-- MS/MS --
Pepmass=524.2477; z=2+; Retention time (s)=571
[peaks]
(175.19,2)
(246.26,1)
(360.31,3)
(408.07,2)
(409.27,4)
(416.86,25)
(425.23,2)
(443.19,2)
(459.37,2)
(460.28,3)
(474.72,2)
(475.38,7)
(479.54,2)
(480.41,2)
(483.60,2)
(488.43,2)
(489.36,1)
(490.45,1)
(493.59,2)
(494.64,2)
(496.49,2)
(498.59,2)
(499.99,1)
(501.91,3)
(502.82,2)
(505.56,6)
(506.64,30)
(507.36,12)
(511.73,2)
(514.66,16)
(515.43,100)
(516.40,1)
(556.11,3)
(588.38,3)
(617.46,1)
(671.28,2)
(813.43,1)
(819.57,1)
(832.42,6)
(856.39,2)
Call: QSPM(ox)LDNAR
Estimated confidence: 99%
Calculated monoisotopic mass: 1046.4815 Da
Intensity explained: 58%
Cleavages seen: 6 of 8
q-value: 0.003
Order not fixed by the main ion series: Q1-S2, P3-M4
Matched peaks: 175.19 is y1 | 246.26 is y2 | 360.31 is y3 | 416.86 is y7^2 | 460.28 is b4 | 475.38 is y4 | 515.43 is precursor-H2O^2 | 588.38 is y5 | 832.42 is y7 | 856.39 is b8-NH3

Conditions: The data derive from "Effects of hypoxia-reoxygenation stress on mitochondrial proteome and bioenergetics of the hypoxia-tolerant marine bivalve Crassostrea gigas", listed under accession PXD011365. Species of origin: Magallana gigas. Recorded for this sample: material: gill mitochondria. Digestion was done with trypsin. Fragmentation method: CID. Fragment masses are of low resolution, good to about 0.5 m/z.